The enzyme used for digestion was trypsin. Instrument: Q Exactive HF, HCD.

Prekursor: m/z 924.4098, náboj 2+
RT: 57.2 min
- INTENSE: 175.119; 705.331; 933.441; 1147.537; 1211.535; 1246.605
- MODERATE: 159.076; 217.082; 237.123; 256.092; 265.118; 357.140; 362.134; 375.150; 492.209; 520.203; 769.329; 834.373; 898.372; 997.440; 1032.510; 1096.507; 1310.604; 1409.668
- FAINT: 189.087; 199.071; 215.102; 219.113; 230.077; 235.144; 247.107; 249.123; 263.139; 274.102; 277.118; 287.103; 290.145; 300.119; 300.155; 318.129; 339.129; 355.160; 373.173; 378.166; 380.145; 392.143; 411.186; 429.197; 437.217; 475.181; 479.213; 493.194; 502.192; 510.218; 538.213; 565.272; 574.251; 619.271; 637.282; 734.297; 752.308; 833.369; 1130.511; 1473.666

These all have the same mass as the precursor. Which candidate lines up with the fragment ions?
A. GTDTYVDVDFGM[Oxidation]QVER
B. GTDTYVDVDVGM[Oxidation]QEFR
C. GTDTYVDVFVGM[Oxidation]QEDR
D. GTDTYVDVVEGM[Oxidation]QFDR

Which one? D, GTDTYVDVVEGM[Oxidation]QFDR. Compare the matched b and y ions: 12 for A, 12 for B, 13 for C and 17 for D.

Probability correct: 0.99
Assignments: 175.119 y1, 290.145 y2, 437.217 y3, 565.272 y4, 769.329 y6, 898.372 y7, 997.440 y8, 1096.507 y9, 1211.535 y10, 1310.604 y11, 1473.666 y12, 159.076 b2, 274.102 b3, 375.150 b4, 538.213 b5, 637.282 b6, 752.308 b7, 705.331 y6-64, 834.373 y7-64, 933.441 y8-64, 1032.510 y9-64, 1147.537 y10-64, 1246.605 y11-64, 1409.668 y12-64, 256.092 b3-18, 357.140 b4-18, 520.203 b5-18, 619.271 b6-18, 734.297 b7-18, 833.369 b8-18, 510.218 a5, 300.119 int TDT-18, 318.129 int TDT, 362.134 int DTY-18, 378.166 int YVD, 380.145 int DTY, 479.213 int DTYV